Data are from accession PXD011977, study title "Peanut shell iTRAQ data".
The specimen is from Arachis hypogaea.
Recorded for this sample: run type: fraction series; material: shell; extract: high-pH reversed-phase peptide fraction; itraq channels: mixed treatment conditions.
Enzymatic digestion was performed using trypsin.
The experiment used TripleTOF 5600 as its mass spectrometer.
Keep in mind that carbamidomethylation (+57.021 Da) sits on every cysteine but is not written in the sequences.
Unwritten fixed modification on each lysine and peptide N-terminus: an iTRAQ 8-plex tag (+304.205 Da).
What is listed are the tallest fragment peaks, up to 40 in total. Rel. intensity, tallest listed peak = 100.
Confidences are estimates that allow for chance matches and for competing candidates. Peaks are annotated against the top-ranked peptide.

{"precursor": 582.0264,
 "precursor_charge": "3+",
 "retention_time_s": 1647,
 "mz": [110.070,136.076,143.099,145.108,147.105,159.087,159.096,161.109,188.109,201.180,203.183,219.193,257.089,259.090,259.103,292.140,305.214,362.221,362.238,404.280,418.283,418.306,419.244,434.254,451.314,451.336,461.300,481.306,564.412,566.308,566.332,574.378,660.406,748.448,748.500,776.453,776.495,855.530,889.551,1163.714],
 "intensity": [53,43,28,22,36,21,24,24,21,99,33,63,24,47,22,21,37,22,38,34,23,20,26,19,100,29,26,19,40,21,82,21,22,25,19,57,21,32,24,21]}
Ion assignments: 451.314 -> y1 +K | 564.412 -> y2 +L | 855.530 -> y5 +PGH | 362.238 -> b1 +G | 566.332 -> b3 +FG | 776.453 -> b5 +PL | 889.551 -> b6 +L | 481.306 -> a2 | 292.140 -> PGH internal | 110.070 -> H immonium | 305.214 -> cleaved tag
Suggested sequence: GFGPLLPGHLK
Confidence: almost certain
PTMs: only the fixed ones
Formula: C69[13C]14H134N20[15N]2O18
Calculated monoisotopic mass: 1743.0657 Da
Matched intensity: 37%
Precursor neutral mass: 1743.057 Da
Residues the ladder does not order: F2-G3, P4-L5, P7-H9